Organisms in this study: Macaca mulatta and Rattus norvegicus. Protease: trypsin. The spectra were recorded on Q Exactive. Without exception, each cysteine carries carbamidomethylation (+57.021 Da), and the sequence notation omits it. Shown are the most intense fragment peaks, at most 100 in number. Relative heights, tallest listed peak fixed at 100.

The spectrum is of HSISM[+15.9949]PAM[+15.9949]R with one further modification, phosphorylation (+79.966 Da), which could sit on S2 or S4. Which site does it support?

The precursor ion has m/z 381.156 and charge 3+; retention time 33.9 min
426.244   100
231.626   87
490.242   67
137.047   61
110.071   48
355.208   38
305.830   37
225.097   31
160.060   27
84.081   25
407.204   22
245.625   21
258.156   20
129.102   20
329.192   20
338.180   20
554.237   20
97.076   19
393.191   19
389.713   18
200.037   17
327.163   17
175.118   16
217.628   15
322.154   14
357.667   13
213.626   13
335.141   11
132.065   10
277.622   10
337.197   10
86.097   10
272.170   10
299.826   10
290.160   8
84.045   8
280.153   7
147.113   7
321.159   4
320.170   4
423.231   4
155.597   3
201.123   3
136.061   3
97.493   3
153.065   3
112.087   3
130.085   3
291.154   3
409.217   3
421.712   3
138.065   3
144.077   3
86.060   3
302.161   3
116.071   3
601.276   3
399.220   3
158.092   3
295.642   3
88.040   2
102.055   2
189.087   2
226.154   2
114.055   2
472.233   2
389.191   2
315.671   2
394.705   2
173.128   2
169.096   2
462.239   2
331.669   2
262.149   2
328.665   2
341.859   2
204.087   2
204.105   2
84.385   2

b2 at 225.097 and b3 at 338.180: consistent with S4, not with S2. Site: S4. Peptide: HSIS[+79.9663]M[+15.9949]PAM[+15.9949]R.

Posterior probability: 99%
Interpreted peaks: imm(L/I) 86.10 | imm(H) 110.07 | imm(R-NH3) 112.09 | y2-NH3^2 153.07 | y1-NH3 158.09 | y1 175.12 | b4-H3PO4^2 204.11 | y4-CH4SO^2 213.63 | b2 225.10 | y4^2 245.63 | y2-CH4SO 258.16 | b5-H3PO4^2 277.62 | b3-H2O 320.17 | y2 322.15 | y3-CH4SO 329.19 | b3 338.18 | y3 393.19 | b4-H3PO4 407.20 | y4-CH4SO 426.24 | y4-H2O 472.23 | y4 490.24 | b5-H3PO4 554.24